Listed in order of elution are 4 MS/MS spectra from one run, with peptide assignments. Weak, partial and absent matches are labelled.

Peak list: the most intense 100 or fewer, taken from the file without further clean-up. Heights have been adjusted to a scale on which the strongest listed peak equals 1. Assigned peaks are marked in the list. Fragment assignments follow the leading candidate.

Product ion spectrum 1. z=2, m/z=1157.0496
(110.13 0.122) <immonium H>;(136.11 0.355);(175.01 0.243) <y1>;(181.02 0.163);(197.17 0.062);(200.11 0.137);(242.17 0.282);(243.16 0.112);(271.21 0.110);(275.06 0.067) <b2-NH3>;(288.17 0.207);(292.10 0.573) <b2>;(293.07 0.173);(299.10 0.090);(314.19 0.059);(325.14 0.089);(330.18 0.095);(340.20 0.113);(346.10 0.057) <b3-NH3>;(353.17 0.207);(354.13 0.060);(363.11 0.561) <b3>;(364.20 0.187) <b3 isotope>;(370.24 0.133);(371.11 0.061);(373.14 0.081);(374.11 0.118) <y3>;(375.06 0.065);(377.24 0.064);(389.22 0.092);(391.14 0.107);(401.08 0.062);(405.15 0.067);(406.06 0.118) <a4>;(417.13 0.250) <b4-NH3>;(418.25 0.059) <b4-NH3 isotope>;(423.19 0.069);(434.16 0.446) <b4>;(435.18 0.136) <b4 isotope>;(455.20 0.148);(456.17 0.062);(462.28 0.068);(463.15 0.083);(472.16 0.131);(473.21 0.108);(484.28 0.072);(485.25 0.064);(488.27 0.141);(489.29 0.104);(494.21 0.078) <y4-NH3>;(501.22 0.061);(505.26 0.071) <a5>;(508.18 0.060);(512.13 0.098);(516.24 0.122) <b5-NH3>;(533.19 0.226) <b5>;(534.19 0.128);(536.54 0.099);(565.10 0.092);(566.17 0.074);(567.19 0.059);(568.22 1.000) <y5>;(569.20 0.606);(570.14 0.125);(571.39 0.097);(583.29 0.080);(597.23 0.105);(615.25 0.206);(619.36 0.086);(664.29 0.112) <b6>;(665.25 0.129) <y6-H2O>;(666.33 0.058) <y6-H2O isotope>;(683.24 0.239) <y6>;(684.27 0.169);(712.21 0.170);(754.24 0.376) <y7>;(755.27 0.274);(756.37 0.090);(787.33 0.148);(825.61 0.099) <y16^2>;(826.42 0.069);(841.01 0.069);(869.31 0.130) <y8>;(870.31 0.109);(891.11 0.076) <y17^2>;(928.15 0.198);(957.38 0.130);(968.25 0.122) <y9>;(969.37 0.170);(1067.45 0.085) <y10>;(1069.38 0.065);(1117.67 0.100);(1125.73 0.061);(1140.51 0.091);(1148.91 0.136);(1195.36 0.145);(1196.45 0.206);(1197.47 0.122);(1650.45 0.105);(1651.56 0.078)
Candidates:
  YQAAVMPLEDGAVVDAN(deam)GHAQR, probability 70%
  YQAAVMPLEDGAVVDANGHAQ(deam)R, probability 20%
The fragments leave the site open.

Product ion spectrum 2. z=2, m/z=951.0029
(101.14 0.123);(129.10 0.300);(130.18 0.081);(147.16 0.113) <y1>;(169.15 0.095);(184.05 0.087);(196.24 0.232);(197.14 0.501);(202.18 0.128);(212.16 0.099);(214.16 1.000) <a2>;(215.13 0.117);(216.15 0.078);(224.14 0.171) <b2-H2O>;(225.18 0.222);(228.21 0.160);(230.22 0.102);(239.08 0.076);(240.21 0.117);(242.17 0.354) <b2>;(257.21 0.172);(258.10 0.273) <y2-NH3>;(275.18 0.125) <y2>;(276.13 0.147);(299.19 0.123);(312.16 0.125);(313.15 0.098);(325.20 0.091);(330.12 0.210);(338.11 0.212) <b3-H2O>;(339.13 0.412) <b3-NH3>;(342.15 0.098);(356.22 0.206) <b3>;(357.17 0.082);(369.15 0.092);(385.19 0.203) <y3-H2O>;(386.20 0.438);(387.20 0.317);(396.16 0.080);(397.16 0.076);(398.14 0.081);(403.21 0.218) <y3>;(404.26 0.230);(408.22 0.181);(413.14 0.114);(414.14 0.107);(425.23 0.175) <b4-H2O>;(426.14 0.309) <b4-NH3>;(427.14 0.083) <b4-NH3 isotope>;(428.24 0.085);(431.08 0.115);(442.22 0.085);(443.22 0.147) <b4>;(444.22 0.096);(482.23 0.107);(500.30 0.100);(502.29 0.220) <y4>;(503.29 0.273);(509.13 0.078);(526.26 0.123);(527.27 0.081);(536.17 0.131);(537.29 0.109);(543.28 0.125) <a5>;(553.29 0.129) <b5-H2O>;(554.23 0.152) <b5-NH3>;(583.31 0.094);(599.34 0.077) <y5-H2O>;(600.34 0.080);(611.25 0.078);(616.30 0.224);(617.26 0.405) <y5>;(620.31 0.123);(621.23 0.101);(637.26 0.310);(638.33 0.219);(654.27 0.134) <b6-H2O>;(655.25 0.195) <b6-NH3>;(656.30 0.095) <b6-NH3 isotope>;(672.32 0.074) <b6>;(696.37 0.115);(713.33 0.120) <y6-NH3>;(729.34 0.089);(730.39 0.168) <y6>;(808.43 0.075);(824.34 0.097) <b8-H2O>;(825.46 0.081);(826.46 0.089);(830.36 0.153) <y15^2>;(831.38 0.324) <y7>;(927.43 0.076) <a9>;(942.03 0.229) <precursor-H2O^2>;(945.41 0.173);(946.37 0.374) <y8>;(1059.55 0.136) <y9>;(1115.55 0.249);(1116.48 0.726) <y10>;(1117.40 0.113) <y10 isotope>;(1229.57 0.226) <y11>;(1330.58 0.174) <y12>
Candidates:
  QINSQTLGLDTLN(deam)VQQK, probability 50%
  QINSQTLGLDTLNVQ(deam)QK, probability 35%
  QINSQTLGLDTLNVQQ(deam)K, probability 5%
The fragments leave the site open.

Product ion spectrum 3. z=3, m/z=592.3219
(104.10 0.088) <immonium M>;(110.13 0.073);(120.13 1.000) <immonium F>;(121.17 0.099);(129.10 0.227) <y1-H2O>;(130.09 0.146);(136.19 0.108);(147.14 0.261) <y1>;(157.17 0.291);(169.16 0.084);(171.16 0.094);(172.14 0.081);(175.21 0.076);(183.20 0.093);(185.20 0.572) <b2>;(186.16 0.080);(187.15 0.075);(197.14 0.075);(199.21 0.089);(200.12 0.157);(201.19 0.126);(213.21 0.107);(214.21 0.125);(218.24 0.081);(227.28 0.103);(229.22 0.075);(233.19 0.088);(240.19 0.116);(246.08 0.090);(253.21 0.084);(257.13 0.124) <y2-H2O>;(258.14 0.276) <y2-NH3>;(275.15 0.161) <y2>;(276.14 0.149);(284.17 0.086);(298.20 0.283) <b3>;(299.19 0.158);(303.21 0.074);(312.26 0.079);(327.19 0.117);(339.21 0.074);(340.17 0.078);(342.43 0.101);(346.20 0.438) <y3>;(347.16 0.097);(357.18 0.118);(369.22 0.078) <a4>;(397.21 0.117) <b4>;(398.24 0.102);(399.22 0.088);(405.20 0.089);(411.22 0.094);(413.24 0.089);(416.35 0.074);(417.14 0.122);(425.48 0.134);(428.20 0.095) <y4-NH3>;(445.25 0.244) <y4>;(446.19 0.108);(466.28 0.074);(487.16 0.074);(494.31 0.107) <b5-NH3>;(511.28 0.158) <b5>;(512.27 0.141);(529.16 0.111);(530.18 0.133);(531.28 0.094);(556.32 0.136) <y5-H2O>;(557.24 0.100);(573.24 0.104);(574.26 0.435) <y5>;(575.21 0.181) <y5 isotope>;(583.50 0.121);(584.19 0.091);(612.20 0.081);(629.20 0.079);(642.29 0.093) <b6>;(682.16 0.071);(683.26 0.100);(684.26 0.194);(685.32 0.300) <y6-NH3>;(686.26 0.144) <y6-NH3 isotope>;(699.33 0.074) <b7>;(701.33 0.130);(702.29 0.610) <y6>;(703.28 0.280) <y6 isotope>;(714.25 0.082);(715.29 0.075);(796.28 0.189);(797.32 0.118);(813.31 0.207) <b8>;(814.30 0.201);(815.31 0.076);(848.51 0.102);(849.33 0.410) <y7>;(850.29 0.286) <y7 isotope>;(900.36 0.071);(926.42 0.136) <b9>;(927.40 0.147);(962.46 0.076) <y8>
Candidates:
  IAIVNMGNLFQQ(deam)VAQK, probability 85%
  IAIVNMGNLFQ(deam)QVAQK, probability 10%
The fragments leave the site open.
Calculated mass: 1773.9447 Da

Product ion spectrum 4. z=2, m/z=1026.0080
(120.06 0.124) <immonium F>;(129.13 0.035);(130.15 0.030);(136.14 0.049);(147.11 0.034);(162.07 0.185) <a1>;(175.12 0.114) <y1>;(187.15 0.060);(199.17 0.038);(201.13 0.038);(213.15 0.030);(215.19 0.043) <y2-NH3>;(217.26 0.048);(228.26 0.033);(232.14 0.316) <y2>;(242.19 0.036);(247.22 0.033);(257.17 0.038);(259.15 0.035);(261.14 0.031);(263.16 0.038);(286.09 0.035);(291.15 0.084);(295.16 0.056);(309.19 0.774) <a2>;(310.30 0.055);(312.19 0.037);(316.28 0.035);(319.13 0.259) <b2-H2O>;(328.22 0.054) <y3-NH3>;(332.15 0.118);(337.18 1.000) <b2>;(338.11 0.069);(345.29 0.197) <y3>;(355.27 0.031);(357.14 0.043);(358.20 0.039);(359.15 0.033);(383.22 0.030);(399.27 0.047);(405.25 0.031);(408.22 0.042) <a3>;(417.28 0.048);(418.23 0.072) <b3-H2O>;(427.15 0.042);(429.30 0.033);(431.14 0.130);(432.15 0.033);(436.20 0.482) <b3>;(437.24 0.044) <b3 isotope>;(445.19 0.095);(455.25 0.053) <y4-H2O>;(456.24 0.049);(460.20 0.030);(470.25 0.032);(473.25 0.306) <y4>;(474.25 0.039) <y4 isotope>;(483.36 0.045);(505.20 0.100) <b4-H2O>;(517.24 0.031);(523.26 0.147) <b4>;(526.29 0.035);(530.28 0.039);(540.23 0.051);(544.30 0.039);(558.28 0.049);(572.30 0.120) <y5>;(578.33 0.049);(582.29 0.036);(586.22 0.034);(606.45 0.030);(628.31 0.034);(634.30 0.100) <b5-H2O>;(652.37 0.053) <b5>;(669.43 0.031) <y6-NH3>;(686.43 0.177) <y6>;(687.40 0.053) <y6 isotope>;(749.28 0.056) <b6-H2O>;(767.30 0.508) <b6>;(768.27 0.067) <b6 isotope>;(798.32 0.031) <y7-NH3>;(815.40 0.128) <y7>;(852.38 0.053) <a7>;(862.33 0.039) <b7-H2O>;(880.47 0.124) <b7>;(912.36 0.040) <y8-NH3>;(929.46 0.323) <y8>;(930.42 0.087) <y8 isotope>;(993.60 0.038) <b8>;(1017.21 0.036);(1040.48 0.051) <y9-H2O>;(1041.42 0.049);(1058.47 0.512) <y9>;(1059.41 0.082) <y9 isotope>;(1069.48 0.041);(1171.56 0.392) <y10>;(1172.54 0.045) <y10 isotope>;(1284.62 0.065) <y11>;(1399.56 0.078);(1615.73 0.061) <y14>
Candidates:
  (ac)-FFVSEDIIENENVQLGR, probability 90%
Calculated mass: 2050.0007 Da

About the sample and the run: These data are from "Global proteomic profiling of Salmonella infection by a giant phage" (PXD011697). The sample analysed here came from Salmonella phage SPN3US. Recorded for this sample: material: cells; medium: M9CA medium with glucose. The sample was digested using trypsin. Instrument of acquisition: Orbitrap Fusion Lumos. Fragment m/z values are accurate only to about 0.5.